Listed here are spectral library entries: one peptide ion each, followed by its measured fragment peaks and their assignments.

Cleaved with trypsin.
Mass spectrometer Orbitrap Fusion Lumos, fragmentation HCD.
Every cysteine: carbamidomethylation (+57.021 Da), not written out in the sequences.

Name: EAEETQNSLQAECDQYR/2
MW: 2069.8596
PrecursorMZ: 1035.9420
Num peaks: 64
126.0553 38
127.0393 13
129.1026 12
130.0502 7
138.0553 100
144.0659 12
145.0499 7
155.0819 11
163.0604 7
168.0658 33
173.0924 14 a2
175.1193 29 y1
178.1773 11
183.0768 18 b2-H2O
186.0765 28
195.0770 6
201.0873 23 b2
204.0870 74
212.1033 6 internal TQ-H2O
213.0874 15 internal ET-H2O
230.1139 14 internal TQ
231.0980 8 internal ET
241.0824 22 internal EE-H2O
243.1093 5 internal QN
259.0930 23 internal EE
284.1245 9
312.1185 20 b3-H2O
324.1193 10
330.1290 16 b3
338.1830 14 y2
341.1464 9
342.1301 14 internal EET-H2O
344.1569 6 internal TQN
360.1408 6 internal EET
366.1402 9
413.1667 6
441.1624 9 b4-H2O
449.2144 7 y3-NH3
459.1740 6 b4
466.2416 57 y3
509.2027 8
524.2003 10
542.2112 14 b5-H2O
581.2684 14 y4
741.3000 43 y5
852.3321 6 y6-H2O
853.3311 7 y6-H2O 13C
870.3427 45 y6
941.3799 87 y7
986.9597 6
1046.9834 16
1051.4277 14 y8-H2O
1052.4155 28 y8-NH3
1069.4385 59 y8
1148.5154 5
1182.5232 38 y9
1252.5381 6 y10-NH3
1269.5548 50 y10
1366.5701 16 y11-NH3
1383.5992 50 y11
1474.7373 5
1494.6332 16 y12-NH3
1511.6564 20 y12
1612.7037 18 y13
Reliability: high

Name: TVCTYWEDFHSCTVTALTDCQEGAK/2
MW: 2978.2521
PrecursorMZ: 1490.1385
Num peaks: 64
126.0552 30
129.1025 31 y1-H2O
130.0865 13 y1-NH3
133.0432 17 immonium C(cam)
136.0759 14 immonium Y
138.0552 100
144.0659 12
147.1131 23 y1
159.0919 8 immonium W
168.0658 32
173.0922 15 internal TA
173.1287 23 a2
175.1192 10
178.1769 19
186.0764 29
201.0872 15
201.1235 22 b2
204.0869 85
226.1189 9
244.0753 13 internal CT-H2O
262.0859 12 internal CT
262.1400 11
270.1448 8
274.0925 9
275.1716 37 y3
289.0965 9 internal CQ
333.1775 18
353.1819 11
361.1546 18 b3
366.1402 16
371.1925 19
386.2043 13 y4-H2O
404.2146 25 y4
407.1387 12 internal CTY-H2O
418.1378 8 internal CQE
425.1492 11 internal CTY
432.2469 11
444.1905 14 b4-H2O
445.1571 10
462.2034 14 b4
503.2834 11
515.2466 13 y5-NH3
532.2732 14 y5
589.2451 11
607.2561 19 b5-H2O
634.3235 12
692.3040 57 y6
806.2520 8
807.3306 30 y7
908.3790 53 y8
1021.4639 38 y9
1092.5010 32 y10
1193.5486 45 y11
1292.6182 14 y12
1311.5453 10 a10
1339.5364 16 b10
1393.6705 13 y13
1426.5746 12 b11
1553.6971 13 y14
1640.7260 23 y15
1641.7343 26 y15 13C
1777.7870 17 y16
1924.8397 8 y17
1925.8668 8
Reliability: high

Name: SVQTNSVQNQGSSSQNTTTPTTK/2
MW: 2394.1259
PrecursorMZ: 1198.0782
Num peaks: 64
126.0552 10
129.1025 7 y1-H2O
138.0552 31
159.1131 17 a2
168.0658 13
178.1805 8
186.0763 10
187.1079 13 b2
204.0869 32
212.1031 9 internal QT-H2O
213.0873 5
216.0981 6 internal TN
228.1346 5 internal VQ
230.1139 9 internal QT
230.1503 5 y2-H2O
243.1092 5 internal QN
248.1607 18 y2
256.1292 5
282.1453 8
285.1197 6 internal TNS-H2O
297.1559 5 b3-H2O
303.1302 6 internal TNS
315.1665 16 b3
326.1466 6 internal QTN-H2O
327.1302 5
344.1570 6 internal QTN
349.2085 8 y3
357.1768 5
359.1917 6
366.1400 5
384.1889 5
396.1515 9
398.2041 7 b4-H2O
413.1786 7
414.1603 6
416.2143 8 b4
428.2509 16 y4-H2O
431.1888 4 internal QTNS
446.2614 100 y4
467.2253 6
495.2204 6
512.2470 10 b5-H2O
530.2581 6 b5
547.3096 24 y5
581.2703 6
582.2529 5
599.2801 7 b6-H2O
617.2903 7 b6
648.3569 14 y6
699.3336 5 b7-NH3
749.4053 13 y7
863.4474 14 y8
991.5092 6 y9
1078.5398 13 y10
1165.5725 12 y11
1252.6017 9 y12
1292.6072 5 y13-NH3
1309.6239 32 y13
1420.6632 9 y14-NH3
1437.6855 8 y14
1534.7051 6 y15-NH3
1551.7264 18 y15
1662.7609 13 y16-NH3
1679.7842 11 y16
Reliability: high

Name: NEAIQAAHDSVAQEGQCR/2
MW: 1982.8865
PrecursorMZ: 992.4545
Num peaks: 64
126.0552 10
129.1024 4
138.0552 23
168.0657 8
175.1191 9 y1
186.0762 7
200.1032 5 internal QA
204.0869 19
216.0981 10 a2
226.0825 7 b2-H2O
227.0667 3 b2-NH3
242.1501 6 internal IQ
244.0930 80 b2
253.0936 6 internal HD
297.1196 7 b3-H2O
298.1038 8 b3-NH3
313.1874 10 internal AIQ
315.1301 100 b3
318.1237 6 y2-NH3
335.1503 4 y2
341.1463 4
384.2244 5 internal AIQA
400.2197 3 a4
428.2143 17 b4
497.1989 5
506.1981 4
510.2317 3 b10-H2O 2+
514.2266 3
520.2296 31 y4
556.2733 4 b5
610.2868 4 b6-NH3
627.3105 8 b6
643.7812 9 y11 2+
649.2729 12 y5
698.3471 4 b7
760.3052 3 y6-NH3
769.8413 5 y14-H2O 2+
770.3384 11 y14-NH3 2+
777.3313 13 y6
807.4141 4 a8
835.3989 8 b8
835.8902 4
848.3685 35 y7
870.9102 4 y16 2+
871.4106 5 y16 2+ 13C
947.4374 12 y8
950.4340 7 b9
983.9410 6 prec-NH3 2+
1034.4692 67 y9
1131.4850 4 y10-H2O
1132.4738 5 y10-NH3
1135.6025 5
1149.4960 51 y10
1207.5718 4 b12
1269.5298 7 y11-NH3
1286.5552 61 y11
1340.5667 4 y12-NH3
1357.5923 49 y12
1411.6050 4 y13-NH3
1428.6294 44 y13
1538.6766 5 y14-H2O
1539.6642 18 y14-NH3
1556.6881 24 y14
1669.7716 7 y15
Reliability: high